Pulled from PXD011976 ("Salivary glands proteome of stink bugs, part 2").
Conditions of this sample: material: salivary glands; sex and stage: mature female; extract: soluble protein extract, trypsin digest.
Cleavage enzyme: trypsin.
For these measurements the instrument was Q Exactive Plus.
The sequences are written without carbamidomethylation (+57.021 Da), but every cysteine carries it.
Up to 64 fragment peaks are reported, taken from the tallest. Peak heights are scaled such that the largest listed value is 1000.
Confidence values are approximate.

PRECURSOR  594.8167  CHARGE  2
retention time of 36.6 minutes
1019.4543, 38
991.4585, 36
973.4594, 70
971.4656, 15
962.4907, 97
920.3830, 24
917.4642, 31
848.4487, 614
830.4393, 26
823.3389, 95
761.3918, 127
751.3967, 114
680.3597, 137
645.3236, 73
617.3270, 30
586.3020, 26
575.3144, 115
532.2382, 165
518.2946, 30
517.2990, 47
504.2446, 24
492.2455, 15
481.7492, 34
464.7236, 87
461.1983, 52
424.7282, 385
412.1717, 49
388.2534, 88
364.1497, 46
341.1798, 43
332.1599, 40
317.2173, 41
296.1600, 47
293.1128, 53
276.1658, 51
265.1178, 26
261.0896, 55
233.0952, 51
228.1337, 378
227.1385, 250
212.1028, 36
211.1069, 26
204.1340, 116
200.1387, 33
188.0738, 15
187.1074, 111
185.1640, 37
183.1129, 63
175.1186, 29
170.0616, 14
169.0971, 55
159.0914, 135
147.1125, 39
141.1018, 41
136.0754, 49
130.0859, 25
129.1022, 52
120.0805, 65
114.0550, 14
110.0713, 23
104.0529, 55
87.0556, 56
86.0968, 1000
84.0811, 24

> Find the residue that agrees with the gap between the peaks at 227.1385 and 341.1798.
Here the gap is 114.0413, a match for asparagine (N) with its residue mass of 114.0429.

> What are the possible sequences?
#1 [Acetyl]-ALNPAYEAIGK (high, 99%)

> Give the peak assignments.
84.08 [Imm-K-NH3] | 86.10 [Imm-L/I] | 87.06 [Imm-N] | 114.06 [b_1] | 129.10 [y_1-H2O] | 130.09 [y_1-NH3] | 136.08 [Imm-Y] | 141.10 [int. PA-CO] | 147.11 [y_1] | 169.10 [int. PA] | 187.11 [y_2-NH3] | 200.14 [int. LN-CO] | 204.13 [y_2] | 212.10 [int. NP] | 227.14 [b_2] | 228.13 [int. LN] | 265.12 [int. YE-CO] | 293.11 [int. YE] | 317.22 [y_3] | 332.16 [int. PAY] | 341.18 [b_3] | 364.15 [int. AYE] | 388.25 [y_4] | 424.73 [y_8^2] | 461.20 [int. PAYE] | 481.75 [y_9^2] | 492.25 [b_5-NH3] | 517.30 [y_5] | 532.24 [int. PAYEA] | 586.30 [precursor-NH3^2] | 645.32 [int. PAYEAI] | 680.36 [y_6] | 751.40 [y_7] | 830.44 [y_8-H2O] | 848.45 [y_8] | 962.49 [y_9]

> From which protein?
NTF2-related export protein (NEZAVI_LOCUS13754, A0A9P0HPN8), residues 2 to 12.

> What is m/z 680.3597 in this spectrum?
m/z 680.3597 is y_6: the last 6 residues (YEAIGK), charge 1+.

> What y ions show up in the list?
y1, y2, y3, y4, y5, y6, y7, y8 and y9.

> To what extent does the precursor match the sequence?
m/z (calc) = 594.8166; error = +0.2 ppm.